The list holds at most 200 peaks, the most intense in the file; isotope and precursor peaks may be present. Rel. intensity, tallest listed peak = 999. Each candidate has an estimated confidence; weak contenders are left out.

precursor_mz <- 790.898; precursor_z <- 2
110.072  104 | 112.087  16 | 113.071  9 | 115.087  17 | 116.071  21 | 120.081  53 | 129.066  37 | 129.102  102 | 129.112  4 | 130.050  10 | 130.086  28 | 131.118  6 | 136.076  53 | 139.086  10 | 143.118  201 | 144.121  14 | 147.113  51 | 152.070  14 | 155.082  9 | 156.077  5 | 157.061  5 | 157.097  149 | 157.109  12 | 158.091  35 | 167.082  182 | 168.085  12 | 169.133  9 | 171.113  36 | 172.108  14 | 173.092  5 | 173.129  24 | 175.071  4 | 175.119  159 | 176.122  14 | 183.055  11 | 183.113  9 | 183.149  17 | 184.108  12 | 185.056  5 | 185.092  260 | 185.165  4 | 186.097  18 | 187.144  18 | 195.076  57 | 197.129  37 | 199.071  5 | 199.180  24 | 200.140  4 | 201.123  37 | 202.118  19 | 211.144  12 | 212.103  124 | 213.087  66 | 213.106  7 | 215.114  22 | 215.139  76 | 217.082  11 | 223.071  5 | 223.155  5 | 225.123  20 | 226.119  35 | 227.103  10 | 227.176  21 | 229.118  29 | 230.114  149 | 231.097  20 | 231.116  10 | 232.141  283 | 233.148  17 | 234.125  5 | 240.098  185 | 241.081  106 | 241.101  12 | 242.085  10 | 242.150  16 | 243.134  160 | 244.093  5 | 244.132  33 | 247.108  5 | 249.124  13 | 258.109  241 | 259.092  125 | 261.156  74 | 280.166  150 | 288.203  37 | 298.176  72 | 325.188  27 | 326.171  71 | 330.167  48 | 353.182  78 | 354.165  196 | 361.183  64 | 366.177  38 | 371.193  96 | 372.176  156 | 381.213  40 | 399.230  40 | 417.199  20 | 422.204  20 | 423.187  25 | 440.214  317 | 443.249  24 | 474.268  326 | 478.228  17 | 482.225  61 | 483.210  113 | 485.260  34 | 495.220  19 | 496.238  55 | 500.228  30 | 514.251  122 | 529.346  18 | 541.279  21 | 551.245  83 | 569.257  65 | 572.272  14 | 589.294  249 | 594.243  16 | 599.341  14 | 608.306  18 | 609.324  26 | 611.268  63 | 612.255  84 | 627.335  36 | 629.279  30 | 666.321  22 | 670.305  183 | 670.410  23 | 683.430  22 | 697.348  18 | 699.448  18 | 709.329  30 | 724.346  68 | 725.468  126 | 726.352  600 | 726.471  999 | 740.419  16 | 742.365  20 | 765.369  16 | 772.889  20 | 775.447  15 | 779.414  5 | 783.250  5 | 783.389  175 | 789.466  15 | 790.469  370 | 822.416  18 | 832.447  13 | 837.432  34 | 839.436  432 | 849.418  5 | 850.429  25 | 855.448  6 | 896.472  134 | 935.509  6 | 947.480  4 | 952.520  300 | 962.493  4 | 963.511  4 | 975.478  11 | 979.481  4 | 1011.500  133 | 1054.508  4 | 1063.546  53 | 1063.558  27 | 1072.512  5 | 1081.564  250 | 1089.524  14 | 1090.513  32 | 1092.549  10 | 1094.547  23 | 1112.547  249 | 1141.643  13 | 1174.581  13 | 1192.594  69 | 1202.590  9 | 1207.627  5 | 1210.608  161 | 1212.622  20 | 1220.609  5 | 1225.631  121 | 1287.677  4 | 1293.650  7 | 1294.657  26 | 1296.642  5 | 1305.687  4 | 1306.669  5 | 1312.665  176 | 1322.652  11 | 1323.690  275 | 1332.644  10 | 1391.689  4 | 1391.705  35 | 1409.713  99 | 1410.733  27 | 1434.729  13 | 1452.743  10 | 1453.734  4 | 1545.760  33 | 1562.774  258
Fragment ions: 175.119 y1 | 232.141 y2 | 361.183 y3 | 474.268 y4 | 589.294 y5 | 726.352 y6 | 839.436 y7 | 952.520 y8 | 1081.564 y9 | 1210.608 y10 | 1323.690 y11 | 1452.743 y12 | 258.109 b2 | 371.193 b3 | 629.279 b5 | 742.365 b6 | 855.448 b7 | 1220.609 b10 | 157.109 y1-18 | 158.091 y1-17 | 215.114 y2-17 | 572.272 y5-17 | 709.329 y6-17 | 822.416 y7-17 | 1063.558 y9-18 | 1192.594 y10-18 | 1305.687 y11-18 | 1306.669 y11-17 | 1434.729 y12-18 | 240.098 b2-18 | 241.081 b2-17 | 353.182 b3-18 | 354.165 b3-17 | 482.225 b4-18 | 483.210 b4-17 | 611.268 b5-18 | 612.255 b5-17 | 724.346 b6-18 | 837.432 b7-18 | 975.478 b8-17 | 1089.524 b9-18 | 1090.513 b9-17 | 1332.644 b11-17 | 666.321 b11-18^2+ | 230.114 a2 | 199.180 internal LL-28 | 201.123 internal DL-28 | 215.139 internal EL-28 | 225.123 internal EL-18 | 227.176 internal LL | 229.118 internal DL | 231.097 internal EE-28 | 243.134 internal EL | 259.092 internal EE | 366.177 internal LHD | 372.176 internal ELE | 485.260 internal LEEL | 495.220 internal HDLE | 110.072 H immonium | 112.087 R-17 immonium | 129.112 R immonium | 176.122 y1 iso1 | 231.116 a2 iso1 | 241.101 b2-18 iso1 | 242.085 b2-17 iso1 | 1453.734 y12 iso1
Best match: QELEELLHDLEGR
ID confidence: near certain, 99%
PTMs: none; Molecular formula: C67H109N19O25; Calculated mass: 1579.7842 Da; Explained intensity: 46%; Backbone bonds with an ion: 12 of 12; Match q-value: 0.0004; Observed mass: 1579.781 Da; Order not fixed by the main ion series: none

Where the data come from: The study covers Spodoptera frugiperda and Trichoplusia ni. Protease for the digest: trypsin. The peak lists were processed by MaxQuant, which moves fragments of known charge to their 1+ m/z.